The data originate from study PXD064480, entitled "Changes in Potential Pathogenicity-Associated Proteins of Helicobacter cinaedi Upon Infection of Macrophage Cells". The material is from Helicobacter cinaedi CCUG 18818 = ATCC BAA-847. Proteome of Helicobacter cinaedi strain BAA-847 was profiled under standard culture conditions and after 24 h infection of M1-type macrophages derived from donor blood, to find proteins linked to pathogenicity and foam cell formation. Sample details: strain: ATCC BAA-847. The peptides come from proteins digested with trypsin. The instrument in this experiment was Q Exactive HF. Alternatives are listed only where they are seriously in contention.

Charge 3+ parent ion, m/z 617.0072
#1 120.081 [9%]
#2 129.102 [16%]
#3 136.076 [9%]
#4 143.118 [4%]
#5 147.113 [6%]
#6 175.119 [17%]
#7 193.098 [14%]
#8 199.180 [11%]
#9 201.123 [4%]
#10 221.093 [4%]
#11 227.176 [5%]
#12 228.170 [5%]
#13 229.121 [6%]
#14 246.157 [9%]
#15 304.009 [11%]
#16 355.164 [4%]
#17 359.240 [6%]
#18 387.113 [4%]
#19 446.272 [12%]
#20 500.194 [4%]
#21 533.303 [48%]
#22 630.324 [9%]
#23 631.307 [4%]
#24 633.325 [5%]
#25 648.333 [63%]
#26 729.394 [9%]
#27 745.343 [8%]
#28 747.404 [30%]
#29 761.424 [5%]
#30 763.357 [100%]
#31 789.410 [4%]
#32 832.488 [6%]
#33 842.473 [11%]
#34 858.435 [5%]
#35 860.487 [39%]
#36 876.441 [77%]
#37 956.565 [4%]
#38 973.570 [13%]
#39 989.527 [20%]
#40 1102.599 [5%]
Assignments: 763.357 = y7, 876.441 = y8, 648.333 = b6, 533.303 = y5, 860.487 = b8, 747.404 = b7, 989.527 = y9, 175.119 = y1, 973.570 = b9, 446.272 = y4, 199.180 = LI-CO internal, 842.473 = b8-H2O, 729.394 = b7-H2O, 120.081 = Imm-F, 630.324 = b6-H2O, 246.157 = y2, 745.343 = y7-H2O, 832.488 = a8, 359.240 = y3, 228.170 = b2, 227.176 = LI internal, 1102.599 = y10, 858.435 = y8-H2O, 201.123 = SI internal, 631.307 = b6-NH3
First choice: VKFEGSVLILDDSSIAR
Confidence: 98%
Formula: C82H137N21O27
Monoisotopic mass: 1847.9993 Da
Bond coverage: 11 of 16
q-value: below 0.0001
From protein: CheW-like protein (HCBAA847_2082, A0AAI8QHZ8)
Order not fixed by the main ion series: V1-K2, F3-S6